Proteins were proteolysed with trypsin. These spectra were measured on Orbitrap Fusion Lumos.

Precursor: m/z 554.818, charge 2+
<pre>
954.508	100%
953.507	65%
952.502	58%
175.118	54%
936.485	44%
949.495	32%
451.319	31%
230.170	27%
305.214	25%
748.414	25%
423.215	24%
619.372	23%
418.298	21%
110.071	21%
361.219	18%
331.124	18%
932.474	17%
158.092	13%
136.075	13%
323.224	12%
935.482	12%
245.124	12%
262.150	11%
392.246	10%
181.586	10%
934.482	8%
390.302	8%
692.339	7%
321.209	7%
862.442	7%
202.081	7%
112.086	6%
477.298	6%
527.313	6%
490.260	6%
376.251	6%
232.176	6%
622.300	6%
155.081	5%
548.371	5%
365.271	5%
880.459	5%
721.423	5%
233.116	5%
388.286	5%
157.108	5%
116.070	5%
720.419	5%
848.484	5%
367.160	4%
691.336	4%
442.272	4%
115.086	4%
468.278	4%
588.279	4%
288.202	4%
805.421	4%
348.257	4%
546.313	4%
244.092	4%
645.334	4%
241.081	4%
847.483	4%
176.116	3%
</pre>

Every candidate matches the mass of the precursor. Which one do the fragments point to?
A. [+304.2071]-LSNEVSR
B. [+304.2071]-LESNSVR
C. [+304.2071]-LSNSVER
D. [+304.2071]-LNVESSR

Candidate A: [+304.2071]-LSNEVSR.

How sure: 99%
Labelled peaks: 175.12 is y1, 305.21 is tag ion, 748.41 is b4, 619.37 is b3, 418.30 is b1, 361.22 is y3, 331.12 is SNE internal, 158.09 is y1-NH3, 245.12 is y2-NH3, 262.15 is y2, 390.30 is a1, 112.09 is imm R-NH3, 490.26 is y4, 157.11 is y1-H2O, 720.42 is a4, 691.34 is y6, 847.48 is b5